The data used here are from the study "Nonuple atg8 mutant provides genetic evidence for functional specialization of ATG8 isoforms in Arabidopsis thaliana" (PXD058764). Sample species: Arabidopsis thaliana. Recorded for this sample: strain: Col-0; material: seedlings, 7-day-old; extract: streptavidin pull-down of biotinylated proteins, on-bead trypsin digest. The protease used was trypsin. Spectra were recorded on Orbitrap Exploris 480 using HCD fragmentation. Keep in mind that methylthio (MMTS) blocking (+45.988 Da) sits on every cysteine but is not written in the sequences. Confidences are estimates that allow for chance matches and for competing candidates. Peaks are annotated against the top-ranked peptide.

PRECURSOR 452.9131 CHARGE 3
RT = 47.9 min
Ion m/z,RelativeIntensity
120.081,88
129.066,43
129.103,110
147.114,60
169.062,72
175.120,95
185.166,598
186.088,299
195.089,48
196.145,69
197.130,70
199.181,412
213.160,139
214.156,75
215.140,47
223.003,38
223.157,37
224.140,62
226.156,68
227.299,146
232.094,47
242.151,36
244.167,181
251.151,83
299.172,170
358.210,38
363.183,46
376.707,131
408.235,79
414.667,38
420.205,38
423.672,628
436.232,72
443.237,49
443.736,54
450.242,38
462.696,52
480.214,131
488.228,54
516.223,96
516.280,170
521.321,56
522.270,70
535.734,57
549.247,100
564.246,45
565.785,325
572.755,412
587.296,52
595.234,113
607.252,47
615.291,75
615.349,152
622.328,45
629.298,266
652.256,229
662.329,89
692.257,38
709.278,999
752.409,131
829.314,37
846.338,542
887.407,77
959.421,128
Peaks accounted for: F immonium = 120.08, y(1)-H2O = 129.10, y(1) = 147.11, a(2) = 199.18, y(2)-H2O = 226.16, int SGS = 232.09, y(2) = 244.17, y(6)-H2O++ = 299.17, y(3) = 358.21, y(7)++ = 376.71, y(8)++ = 450.24, y(5) = 516.28, y(10)++ = 522.27, y(11)++ = 565.79, y(6) = 615.35, y(12)++ = 622.33, y(7) = 752.41
Peptide call: LISGSFHVGTNPK, 0.99
Modifications: none
Mass error: -1.7 ppm
Cleavages seen: 10 of 12
Residues the ladder does not order: G4-S5, G9-T10